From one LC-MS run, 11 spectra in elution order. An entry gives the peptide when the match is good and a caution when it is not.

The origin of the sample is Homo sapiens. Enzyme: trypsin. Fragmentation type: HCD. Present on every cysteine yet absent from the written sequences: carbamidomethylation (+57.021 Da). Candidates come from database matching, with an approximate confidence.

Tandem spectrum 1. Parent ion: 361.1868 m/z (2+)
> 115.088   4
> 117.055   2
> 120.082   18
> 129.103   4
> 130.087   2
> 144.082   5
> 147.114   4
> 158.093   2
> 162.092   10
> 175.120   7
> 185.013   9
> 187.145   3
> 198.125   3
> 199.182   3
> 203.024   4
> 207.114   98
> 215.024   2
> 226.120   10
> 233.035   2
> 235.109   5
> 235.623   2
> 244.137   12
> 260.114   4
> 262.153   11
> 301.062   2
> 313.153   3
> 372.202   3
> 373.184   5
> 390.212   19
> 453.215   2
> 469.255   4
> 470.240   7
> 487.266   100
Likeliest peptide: SFPQSR
Posterior probability: 95%
Modifications: none | Precursor error: +4.9 ppm | Share of listed intensity explained: 83% | Protein's organism: Homo sapiens | Residues the ladder does not order: S1-F2
What each peak is:
y1: 175.120
y2: 262.153
y3: 390.212
y4: 487.266
y4^2: 244.137
b2: 235.109
y1-NH3: 158.093
y3-H2O: 372.202
y3-NH3: 373.184
y4-H2O: 469.255
y4-NH3: 470.240
y4-NH3^2: 235.623
a2: 207.114
int PQ-CO: 198.125
int PQ: 226.120
int PQS: 313.153
imm F: 120.082

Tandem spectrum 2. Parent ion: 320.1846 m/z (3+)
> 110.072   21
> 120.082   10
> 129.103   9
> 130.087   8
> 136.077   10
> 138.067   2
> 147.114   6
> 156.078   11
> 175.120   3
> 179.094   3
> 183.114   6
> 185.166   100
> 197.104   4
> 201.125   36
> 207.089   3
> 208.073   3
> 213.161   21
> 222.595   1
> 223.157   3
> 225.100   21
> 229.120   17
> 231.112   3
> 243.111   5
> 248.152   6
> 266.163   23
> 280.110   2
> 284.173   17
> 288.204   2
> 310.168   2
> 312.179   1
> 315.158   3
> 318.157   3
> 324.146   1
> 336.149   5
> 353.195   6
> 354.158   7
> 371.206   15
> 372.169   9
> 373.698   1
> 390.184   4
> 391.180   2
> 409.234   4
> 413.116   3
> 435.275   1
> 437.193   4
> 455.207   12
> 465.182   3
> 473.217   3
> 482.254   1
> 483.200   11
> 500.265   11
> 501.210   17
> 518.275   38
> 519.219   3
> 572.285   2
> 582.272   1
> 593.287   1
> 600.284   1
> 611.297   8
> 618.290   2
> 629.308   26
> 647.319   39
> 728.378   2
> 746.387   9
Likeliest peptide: VLVEFSHK
Posterior probability: 99%
Modifications: none | Precursor error: +3.8 ppm | Share of listed intensity explained: 77% | Protein's organism: Homo sapiens | Residues the ladder does not order: V1-L2
What each peak is:
y1: 147.114
y2: 284.173
y3: 371.206
y4: 518.275
y5: 647.319
y6: 746.387
y6^2: 373.698
b2: 213.161
y1-H2O: 129.103
y1-NH3: 130.087
y2-H2O: 266.163
y3-H2O: 353.195
y4-H2O: 500.265
y5-H2O: 629.308
y5-H2O^2: 315.158
y6-H2O: 728.378
a2: 185.166
int SH-CO: 197.104
int VE-CO: 201.125
int SH-H2O: 207.089
int SH: 225.100
int VE: 229.120
int FSH-H2O: 354.158
int FSH: 372.169
int EFSH: 501.210
imm H: 110.072
imm F: 120.082

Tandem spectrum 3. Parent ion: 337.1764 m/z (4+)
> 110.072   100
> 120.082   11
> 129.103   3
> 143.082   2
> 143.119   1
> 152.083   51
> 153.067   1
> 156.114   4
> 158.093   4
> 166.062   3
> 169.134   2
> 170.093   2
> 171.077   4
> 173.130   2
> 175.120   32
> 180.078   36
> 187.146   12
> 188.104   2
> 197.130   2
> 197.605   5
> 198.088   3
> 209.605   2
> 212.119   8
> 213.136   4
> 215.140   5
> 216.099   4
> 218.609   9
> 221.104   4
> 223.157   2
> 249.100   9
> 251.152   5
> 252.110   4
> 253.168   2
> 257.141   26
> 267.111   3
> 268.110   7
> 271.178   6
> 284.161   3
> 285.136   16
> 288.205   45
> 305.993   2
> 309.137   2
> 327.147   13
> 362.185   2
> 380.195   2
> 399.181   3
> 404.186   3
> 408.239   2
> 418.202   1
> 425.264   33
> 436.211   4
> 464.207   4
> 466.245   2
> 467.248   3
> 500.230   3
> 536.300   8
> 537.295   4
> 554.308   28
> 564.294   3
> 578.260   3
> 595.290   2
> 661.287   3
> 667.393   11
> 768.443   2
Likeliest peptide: (ac)-HFHNTLEHLR
Posterior probability: 99%
Modifications: acetylation on the N-terminus | Precursor error: +5.8 ppm | Share of listed intensity explained: 85% | Protein's organism: Homo sapiens | Residues the ladder does not order: none
What each peak is:
y1: 175.120
y2: 288.205
y3: 425.264
y3^2: 213.136
y4: 554.308
y5: 667.393
y6: 768.443
b1: 180.078
b2: 327.147
b3: 464.207
y1-NH3: 158.093
y2-NH3: 271.178
y3-NH3: 408.239
y4-H2O: 536.300
b2-H2O: 309.137
b5-H2O: 661.287
a1: 152.083
a3: 436.211
int TL-CO: 187.146
int NT-CO: 188.104
int TL-H2O: 197.130
int NT-H2O: 198.088
int TL: 215.140
int NT: 216.099
int HL-CO: 223.157
int EH-H2O: 249.100
int HL: 251.152
int HN: 252.110
int FH-CO: 257.141
int EH: 267.111
int FH: 285.136
int LEH-H2O: 362.185
int LEH: 380.195
int FHN: 399.181
int HNTL: 466.245
int FHNT: 500.230
imm H: 110.072
imm F: 120.082

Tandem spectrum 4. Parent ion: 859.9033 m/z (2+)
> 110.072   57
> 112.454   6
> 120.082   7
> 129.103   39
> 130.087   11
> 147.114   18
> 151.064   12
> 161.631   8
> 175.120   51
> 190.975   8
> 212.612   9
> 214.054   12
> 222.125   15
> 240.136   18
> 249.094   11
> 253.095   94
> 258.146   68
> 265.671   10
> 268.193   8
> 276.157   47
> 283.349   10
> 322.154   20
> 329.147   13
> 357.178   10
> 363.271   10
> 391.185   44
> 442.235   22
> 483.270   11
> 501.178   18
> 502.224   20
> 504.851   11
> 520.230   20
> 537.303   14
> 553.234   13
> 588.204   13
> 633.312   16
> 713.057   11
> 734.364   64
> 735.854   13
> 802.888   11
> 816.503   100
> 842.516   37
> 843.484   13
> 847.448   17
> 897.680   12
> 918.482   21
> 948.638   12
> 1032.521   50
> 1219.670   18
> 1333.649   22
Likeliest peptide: TM(ox)HDSVNALTLEDEK
Posterior probability: 99%
Modifications: oxidation on M2 | Precursor error: +5.3 ppm | Share of listed intensity explained: 58% | Protein's organism: Homo sapiens | Residues the ladder does not order: T1-M2
What each peak is:
y1: 147.114
y2: 276.157
y3: 391.185
y4: 520.230
y5: 633.312
y6: 734.364
y7: 847.448
y8: 918.482
y9: 1032.521
y12: 1333.649
y13^2: 735.854
b2: 249.094
b4: 501.178
b5: 588.204
y1-H2O: 129.103
y1-NH3: 130.087
y2-H2O: 258.146
y4-H2O: 502.224
b3-CH4SO: 322.154
int HD: 253.095
imm H: 110.072

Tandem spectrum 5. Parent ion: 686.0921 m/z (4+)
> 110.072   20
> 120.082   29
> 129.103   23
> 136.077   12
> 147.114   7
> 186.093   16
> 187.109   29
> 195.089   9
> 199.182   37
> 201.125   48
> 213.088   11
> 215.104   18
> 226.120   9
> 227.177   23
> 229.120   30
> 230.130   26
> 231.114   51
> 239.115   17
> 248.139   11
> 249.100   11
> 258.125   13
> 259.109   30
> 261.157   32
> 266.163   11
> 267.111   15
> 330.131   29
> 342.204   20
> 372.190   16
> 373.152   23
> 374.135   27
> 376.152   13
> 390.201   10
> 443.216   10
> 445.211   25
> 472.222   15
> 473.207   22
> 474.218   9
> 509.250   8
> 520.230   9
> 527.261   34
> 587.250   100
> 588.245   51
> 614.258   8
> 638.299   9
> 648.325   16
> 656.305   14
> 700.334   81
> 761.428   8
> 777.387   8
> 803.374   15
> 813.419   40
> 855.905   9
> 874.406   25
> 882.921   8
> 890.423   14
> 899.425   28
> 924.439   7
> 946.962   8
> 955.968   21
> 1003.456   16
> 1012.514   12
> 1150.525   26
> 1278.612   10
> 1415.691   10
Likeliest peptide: QFDVDILISGHTHKFEAFEHENK
Posterior probability: 99%
Modifications: none | Precursor error: +5.4 ppm | Share of listed intensity explained: 79% | Protein's organism: Homo sapiens | Residues the ladder does not order: Q1-I6, G10-T12
What each peak is:
y1: 147.114
y2: 261.157
y3: 390.201
y4: 527.261
y5: 656.305
y6: 803.374
y7: 874.406
y8: 1003.456
y9: 1150.525
y10: 1278.612
y11: 1415.691
y14^2: 855.905
y15^2: 899.425
y16^2: 955.968
y17^2: 1012.514
y1-H2O: 129.103
y3-H2O: 372.190
y4-H2O: 509.250
y5-H2O: 638.299
y15-H2O^2: 890.423
y16-H2O^2: 946.962
b2-H2O: 258.125
b2-NH3: 259.109
b3-H2O: 373.152
b3-NH3: 374.135
b4-H2O: 472.222
b4-NH3: 473.207
b5-H2O: 587.250
b6-H2O: 700.334
b7-H2O: 813.419
a2: 248.139
int DV-CO: 187.109
int GH: 195.089
int IL-CO: 199.182
int IS: 201.125
int DV: 215.104
int IL: 227.177
int DI: 229.120
int HT: 239.115
int EH-H2O: 249.100
int HK: 266.163
int EH: 267.111
int DVD: 330.131
int DIL: 342.204
int DVDI: 443.216
imm H: 110.072
imm F: 120.082

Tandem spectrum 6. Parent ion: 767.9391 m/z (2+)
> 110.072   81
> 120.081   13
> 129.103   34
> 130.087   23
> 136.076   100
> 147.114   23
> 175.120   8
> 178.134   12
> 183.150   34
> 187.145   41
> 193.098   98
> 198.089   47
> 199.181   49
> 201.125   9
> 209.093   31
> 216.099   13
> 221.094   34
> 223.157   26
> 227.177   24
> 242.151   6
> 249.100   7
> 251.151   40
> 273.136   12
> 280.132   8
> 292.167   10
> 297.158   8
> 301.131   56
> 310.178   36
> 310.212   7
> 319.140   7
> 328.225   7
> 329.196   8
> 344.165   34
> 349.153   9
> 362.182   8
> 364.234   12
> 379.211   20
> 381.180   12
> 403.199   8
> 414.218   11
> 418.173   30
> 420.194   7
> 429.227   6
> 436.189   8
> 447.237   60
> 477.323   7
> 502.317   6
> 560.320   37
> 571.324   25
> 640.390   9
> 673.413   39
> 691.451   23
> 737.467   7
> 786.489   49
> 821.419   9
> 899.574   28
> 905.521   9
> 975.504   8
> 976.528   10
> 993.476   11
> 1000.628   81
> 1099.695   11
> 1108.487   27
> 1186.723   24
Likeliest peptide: GYQSVTLLLLHYK
Posterior probability: 99%
Modifications: none | Precursor error: +5.3 ppm | Share of listed intensity explained: 73% | Protein's organism: Homo sapiens | Residues the ladder does not order: G1-Y2
What each peak is:
y1: 147.114
y2: 310.178
y3: 447.237
y4: 560.320
y5: 673.413
y6: 786.489
y7: 899.574
y8: 1000.628
y9: 1099.695
y10: 1186.723
b2: 221.094
b3: 349.153
b4: 436.189
y1-H2O: 129.103
y1-NH3: 130.087
y2-H2O: 292.167
y3-H2O: 429.227
b4-H2O: 418.173
a2: 193.098
int QS-H2O: 198.089
int LL-CO: 199.181
int VT: 201.125
int QS: 216.099
int LH-CO: 223.157
int LL: 227.177
int LH: 251.151
int HY-CO: 273.136
int HY: 301.131
int TLL-H2O: 310.212
int TLL: 328.225
int LLH: 364.234
int LHY: 414.218
int LLLH: 477.323
imm H: 110.072
imm Y: 136.076

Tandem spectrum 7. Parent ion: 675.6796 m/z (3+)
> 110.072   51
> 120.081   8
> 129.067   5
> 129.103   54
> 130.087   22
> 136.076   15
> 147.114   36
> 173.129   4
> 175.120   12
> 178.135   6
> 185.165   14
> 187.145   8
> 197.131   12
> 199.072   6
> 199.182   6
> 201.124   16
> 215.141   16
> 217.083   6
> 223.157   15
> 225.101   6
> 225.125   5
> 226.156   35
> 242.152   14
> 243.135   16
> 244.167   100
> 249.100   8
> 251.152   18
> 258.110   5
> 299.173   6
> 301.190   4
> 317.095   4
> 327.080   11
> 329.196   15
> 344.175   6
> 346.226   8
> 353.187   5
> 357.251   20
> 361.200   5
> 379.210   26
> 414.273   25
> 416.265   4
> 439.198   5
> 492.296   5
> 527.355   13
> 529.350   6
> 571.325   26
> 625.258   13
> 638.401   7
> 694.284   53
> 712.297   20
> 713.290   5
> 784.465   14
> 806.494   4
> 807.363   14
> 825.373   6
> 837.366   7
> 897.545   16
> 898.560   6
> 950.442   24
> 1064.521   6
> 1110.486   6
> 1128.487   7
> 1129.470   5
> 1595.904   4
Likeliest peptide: HSVDGESLSSELQ(deam)QLGLPK
Posterior probability: 65%
Lower-ranked matches: HSVDGESLSSELQQ(deam)LGLPK (35%)
Protein's organism: Homo sapiens
What each peak is for the leading candidate:
y1: 147.114
y2: 244.167
y3: 357.251
y4: 414.273
y5: 527.355
y7: 784.465
y8: 897.545
b2: 225.101
b4: 439.198
b6: 625.258
b7: 712.297
b8: 825.373
b11: 1128.487
y1-H2O: 129.103
y1-NH3: 130.087
y2-H2O: 226.156
y6-NH3: 638.401
b7-H2O: 694.284
b8-H2O: 807.363
b11-H2O: 1110.486
int SL-CO: 173.129
int ES-H2O: 199.072
int SL: 201.124
int EL-CO: 215.141
int ES: 217.083
int EL-H2O: 225.125
int QL: 242.152
int EL: 243.135
int Q(deam)Q: 258.110
int QLG: 299.173
imm H: 110.072

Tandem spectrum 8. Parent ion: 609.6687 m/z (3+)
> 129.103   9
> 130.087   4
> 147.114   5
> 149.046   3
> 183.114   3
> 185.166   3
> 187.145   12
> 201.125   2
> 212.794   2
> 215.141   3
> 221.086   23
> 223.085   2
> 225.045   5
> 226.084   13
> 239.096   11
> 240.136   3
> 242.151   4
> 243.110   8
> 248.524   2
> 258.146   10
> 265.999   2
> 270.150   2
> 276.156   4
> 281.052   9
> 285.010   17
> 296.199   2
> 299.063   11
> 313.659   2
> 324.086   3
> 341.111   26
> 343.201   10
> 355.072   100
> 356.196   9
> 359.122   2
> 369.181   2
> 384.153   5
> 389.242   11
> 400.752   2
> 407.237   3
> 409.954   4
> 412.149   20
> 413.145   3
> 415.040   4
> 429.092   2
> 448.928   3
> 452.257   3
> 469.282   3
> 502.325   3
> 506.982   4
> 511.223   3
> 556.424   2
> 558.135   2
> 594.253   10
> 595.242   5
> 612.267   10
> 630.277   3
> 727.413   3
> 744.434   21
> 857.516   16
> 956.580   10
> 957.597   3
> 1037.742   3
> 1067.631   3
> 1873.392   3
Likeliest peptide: ENDAVTIQVLNQLIQ(deam)K
Posterior probability: 99%
Modifications: deamidation on Q15 | Precursor error: +3.1 ppm | Share of listed intensity explained: 39% | Protein's organism: Homo sapiens | Residues the ladder does not order: E1-D3, A4-T6, I7-Q8, N11-Q12
What each peak is:
y1: 147.114
y2: 276.156
y3: 389.242
y4: 502.325
y6: 744.434
y7: 857.516
y8: 956.580
b3: 359.122
b6: 630.277
y1-H2O: 129.103
y1-NH3: 130.087
y2-H2O: 258.146
y6-NH3: 727.413
b2-H2O: 226.084
b3-H2O: 341.111
b4-H2O: 412.149
b5-H2O: 511.223
b6-H2O: 612.267
int TIQ: 343.201
int LNQ: 356.196
int LNQL: 469.282

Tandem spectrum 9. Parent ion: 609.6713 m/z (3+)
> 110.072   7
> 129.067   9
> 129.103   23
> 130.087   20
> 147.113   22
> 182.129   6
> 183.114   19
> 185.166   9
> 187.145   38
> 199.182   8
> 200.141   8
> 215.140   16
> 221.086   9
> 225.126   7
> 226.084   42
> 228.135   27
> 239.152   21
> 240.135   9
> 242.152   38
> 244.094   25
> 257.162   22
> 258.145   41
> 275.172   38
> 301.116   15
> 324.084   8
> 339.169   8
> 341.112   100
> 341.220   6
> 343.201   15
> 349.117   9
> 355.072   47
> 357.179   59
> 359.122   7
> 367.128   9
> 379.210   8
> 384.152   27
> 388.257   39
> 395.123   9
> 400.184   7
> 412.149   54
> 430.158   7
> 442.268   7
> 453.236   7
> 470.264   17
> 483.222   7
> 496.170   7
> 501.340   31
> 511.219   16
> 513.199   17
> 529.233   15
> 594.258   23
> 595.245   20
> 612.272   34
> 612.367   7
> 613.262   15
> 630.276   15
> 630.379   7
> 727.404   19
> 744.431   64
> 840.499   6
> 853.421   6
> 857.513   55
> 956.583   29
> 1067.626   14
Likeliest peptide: ENDAVTIQVLNQ(deam)LIQK
Posterior probability: 85%
Lower-ranked matches: ENDAVTIQVLN(deam)QLIQK (15%)
Modifications: deamidation on Q12 | Precursor error: +7.4 ppm | Share of listed intensity explained: 73% | Protein's organism: Homo sapiens | Residues the ladder does not order: E1-N2, I7-Q8
What each peak is for the leading candidate:
y1: 147.113
y2: 275.172
y3: 388.257
y4: 501.340
y5: 630.379
y6: 744.431
y7: 857.513
y8: 956.583
b2: 244.094
b3: 359.122
b4: 430.158
b5: 529.233
b6: 630.276
y1-H2O: 129.103
y1-NH3: 130.087
y2-H2O: 257.162
y2-NH3: 258.145
y6-NH3: 727.404
b2-H2O: 226.084
b3-H2O: 341.112
b4-H2O: 412.149
b5-H2O: 511.219
b6-H2O: 612.272
int TI-CO: 187.145
int QV-CO: 200.141
int TI: 215.140
int QV: 228.135
int IQ: 242.152
int NDA: 301.116
int IQV: 341.220
int TIQ: 343.201
int LNQ(deam): 357.179
int NDAV: 400.184
int VTIQ: 442.268
int LNQ(deam)L: 470.264

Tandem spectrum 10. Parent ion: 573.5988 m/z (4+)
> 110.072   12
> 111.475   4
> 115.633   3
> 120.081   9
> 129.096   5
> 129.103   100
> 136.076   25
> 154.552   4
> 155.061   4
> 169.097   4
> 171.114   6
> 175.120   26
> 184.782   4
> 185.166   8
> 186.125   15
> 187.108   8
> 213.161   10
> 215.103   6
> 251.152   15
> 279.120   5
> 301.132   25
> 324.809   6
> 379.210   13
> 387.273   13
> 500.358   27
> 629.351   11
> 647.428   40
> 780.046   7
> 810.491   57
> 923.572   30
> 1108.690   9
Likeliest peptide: SKYHLKDVIVGKIYFLLVR
Posterior probability: 90%
Modifications: none | Precursor error: +4.2 ppm | Share of listed intensity explained: 67% | Residues the ladder does not order: S1-L5, K6-V10, G11-K12, L17-V18
What each peak is:
y1: 175.120
y3: 387.273
y4: 500.358
y5: 647.428
y6: 810.491
y7: 923.572
y9: 1108.690
b5: 629.351
int VI-CO: 185.166
int GK: 186.125
int DV-CO: 187.108
int VI: 213.161
int DV: 215.103
int HL: 251.152
int YH: 301.132
imm H: 110.072
imm F: 120.081
imm Y: 136.076

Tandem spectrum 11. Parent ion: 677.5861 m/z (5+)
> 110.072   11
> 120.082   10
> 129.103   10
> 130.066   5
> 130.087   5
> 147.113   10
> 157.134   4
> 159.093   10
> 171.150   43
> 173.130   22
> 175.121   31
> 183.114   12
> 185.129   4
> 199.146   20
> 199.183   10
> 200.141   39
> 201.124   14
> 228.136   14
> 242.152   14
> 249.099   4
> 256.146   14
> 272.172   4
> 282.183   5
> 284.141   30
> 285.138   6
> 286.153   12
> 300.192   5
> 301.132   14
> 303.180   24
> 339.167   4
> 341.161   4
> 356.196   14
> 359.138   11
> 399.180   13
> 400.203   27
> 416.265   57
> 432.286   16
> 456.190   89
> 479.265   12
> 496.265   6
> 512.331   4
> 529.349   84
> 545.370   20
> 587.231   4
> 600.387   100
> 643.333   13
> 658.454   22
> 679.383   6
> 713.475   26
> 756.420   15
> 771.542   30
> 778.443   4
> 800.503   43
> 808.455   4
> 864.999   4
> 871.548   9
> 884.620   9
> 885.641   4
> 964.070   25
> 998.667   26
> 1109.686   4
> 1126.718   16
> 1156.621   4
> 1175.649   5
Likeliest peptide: VVTVGQFKIGLIHGHQVIPWGDMASLALLQR
Posterior probability: 90%
Modifications: none | Precursor error: +7.1 ppm | Share of listed intensity explained: 70% | Protein's organism: Homo sapiens | Residues the ladder does not order: V4-I18, P19-M23
What each peak is:
y1: 175.121
y2: 303.180
y3: 416.265
y4: 529.349
y5: 600.387
y6: 713.475
y7: 800.503
y8: 871.548
b2: 199.146
b3: 300.192
b18^2: 964.070
y2-NH3: 286.153
y11-H2O: 1156.621
b3-H2O: 282.183
a2: 171.150
int LA-CO: 157.134
int VT-CO: 173.130
int VT-H2O: 183.114
int LA: 185.129
int QV-CO: 200.141
int VT: 201.124
int QV: 228.136
int LQ: 242.152
int PW-CO: 256.146
int PW: 284.141
int PWG: 341.161
int WGD: 359.138
int PWGD: 456.190
int PWGDM: 587.231
imm H: 110.072
imm F: 120.082
imm W: 159.093